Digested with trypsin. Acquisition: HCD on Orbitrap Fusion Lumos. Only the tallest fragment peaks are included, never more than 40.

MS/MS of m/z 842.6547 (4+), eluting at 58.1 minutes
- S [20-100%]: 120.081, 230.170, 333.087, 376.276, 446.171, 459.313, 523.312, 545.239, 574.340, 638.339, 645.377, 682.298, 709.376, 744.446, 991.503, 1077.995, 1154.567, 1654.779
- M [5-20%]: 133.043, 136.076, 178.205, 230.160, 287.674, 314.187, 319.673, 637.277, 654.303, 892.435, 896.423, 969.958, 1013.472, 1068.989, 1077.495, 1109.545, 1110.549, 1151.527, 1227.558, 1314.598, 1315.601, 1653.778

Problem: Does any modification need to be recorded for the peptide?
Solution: Yes (carbamidomethylation on C1, carbamidomethylation on C11, oxidation on M26 and a TMT 6/10/11-plex tag on K27).

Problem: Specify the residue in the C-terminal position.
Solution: Lysine, written K.

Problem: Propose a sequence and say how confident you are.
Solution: C(+57.02)GDLVHPLVYC(+57.02)PELHFSEFTSAVADM(+15.99)K(+229.16), 0.99

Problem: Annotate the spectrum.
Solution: 645.377 y4-CH4SO, 376.276 y1, 574.340 y3-CH4SO, 459.313 y2-CH4SO, 682.298 b6, 709.376 y4, 638.339 y3, 523.312 y2, 333.087 b3, 230.170 intact tag, 991.503 b9, 120.081 imm. F, 446.171 b4, 1154.567 b10, 1654.779 b14 M+1, 744.446 y5-CH4SO, 545.239 b5, 1315.601 b11 M+1, 1314.598 b11, 654.303 a6, 136.076 imm. Y, 1653.778 b14, 133.043 a1, 287.674 y3-CH4SO++, 1077.495 b18++, 892.435 b8, 319.673 y3++